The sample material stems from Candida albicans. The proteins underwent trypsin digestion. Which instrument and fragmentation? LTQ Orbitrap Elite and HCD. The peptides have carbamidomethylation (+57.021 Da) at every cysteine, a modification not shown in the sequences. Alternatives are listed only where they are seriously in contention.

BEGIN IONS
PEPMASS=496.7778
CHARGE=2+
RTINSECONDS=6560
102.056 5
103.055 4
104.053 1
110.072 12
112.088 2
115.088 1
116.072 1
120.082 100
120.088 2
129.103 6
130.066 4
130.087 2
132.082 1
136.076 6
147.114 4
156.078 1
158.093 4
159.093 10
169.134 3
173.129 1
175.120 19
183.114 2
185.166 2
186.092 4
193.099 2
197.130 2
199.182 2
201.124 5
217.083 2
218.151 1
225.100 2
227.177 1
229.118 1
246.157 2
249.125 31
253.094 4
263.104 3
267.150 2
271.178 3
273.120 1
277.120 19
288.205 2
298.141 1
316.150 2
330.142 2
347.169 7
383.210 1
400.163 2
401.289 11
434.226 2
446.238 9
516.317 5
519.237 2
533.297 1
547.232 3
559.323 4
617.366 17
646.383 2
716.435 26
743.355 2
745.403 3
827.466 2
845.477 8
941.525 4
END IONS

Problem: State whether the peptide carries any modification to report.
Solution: Negative.

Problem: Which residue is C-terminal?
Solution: Arginine [R].

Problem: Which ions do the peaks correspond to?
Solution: 175.120: y1 +R; 288.205: y2 +L; 401.289: y3 +I; 516.317: y4 +D; 617.366: y5 +T; 716.435: y6 +V; 845.477: y7 +E; 277.120: b2 +FE; 158.093: y1-NH3; 271.178: y2-NH3; 827.466: y7-H2O; 249.125: a2; 173.129: int(VT-CO); 183.114: int(VT-H2O); 199.182: int(IL-CO); 201.124: int(VT); 217.083: int(TD); 227.177: int(IL); 229.118: int(EV); 298.141: int(VTD-H2O); 316.150: int(VTD); 102.056: imm E; 112.088: imm R-NH3; 120.082: imm F

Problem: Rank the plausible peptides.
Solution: FEVTDILR
How sure: 0.99
Probable co-eluting peptide: FFDHPVWLVGDR, charge 3, m/z 496.59; its peaks: 347.169: y3; 446.238: y4; 547.232: b4; 559.323: y5; 743.355: b6; 745.403: y6; 941.525: y8